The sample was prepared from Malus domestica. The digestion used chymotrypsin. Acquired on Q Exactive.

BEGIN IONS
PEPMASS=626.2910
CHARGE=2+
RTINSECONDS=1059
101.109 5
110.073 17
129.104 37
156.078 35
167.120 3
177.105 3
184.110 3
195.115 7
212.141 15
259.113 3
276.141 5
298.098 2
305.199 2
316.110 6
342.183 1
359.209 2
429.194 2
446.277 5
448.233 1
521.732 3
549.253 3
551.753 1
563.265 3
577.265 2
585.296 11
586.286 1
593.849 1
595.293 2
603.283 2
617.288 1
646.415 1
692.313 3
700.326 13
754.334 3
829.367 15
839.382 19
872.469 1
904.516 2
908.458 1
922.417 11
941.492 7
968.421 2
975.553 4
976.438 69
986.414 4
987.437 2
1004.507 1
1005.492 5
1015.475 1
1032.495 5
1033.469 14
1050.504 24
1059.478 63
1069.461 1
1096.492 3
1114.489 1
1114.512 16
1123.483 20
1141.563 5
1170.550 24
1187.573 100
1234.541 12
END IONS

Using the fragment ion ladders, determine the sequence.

Precursor neutral mass is 1250.567 Da (m/z 626.2910, charge state 2+).

y series, reading in from the C-terminus, initial value water plus a proton (19.018):
y1 156.078: +137.060 = H
y2 316.110: +160.032 = C(+57.02)
y3 429.194: +113.084 = L/I
y4 585.296: +156.102 = R
y5 700.326: +115.030 = D
y6 829.367: +129.041 = E
y7 976.438: +147.071 = F
y8 1123.483: +147.045 = M(+15.99)
The whole peptide (MH+) lies 128.09 above the last y ion, matching K

b fragments, read from the N-terminus, starting with one proton (1.007):
b2 276.141: +275.134 = tentatively F + Q, or K + M(+15.99), order unknown
b ion 1096.492: +820.351 = unidentified residues
MH+ less water exceeds the last b ion by 137.07, corresponding to H

The matching peptide is KM(ox)FEDRLC(cam)H; 1250.554 Da is its calculated mass. The masses do not tell L from I, so that choice is not read from the ladders.

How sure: 0.99
Annotation:
mz,ion
101.11,a1+
110.07,imm H
156.08,y1+
212.14,b2-CH4SO+
259.11,b2-NH3+
276.14,b2+
298.10,y2-H2O+
316.11,y2+
359.21,b3-CH4SO+
429.19,y3+
585.30,y4+
603.28,b5-CH4SO+
617.29,p-H2O++
700.33,y5+
829.37,y6+
872.47,b7-CH4SO+
976.44,y7+
1032.50,b8-CH4SO+
1059.48,y8-CH4SO+
1096.49,b8+
1123.48,y8+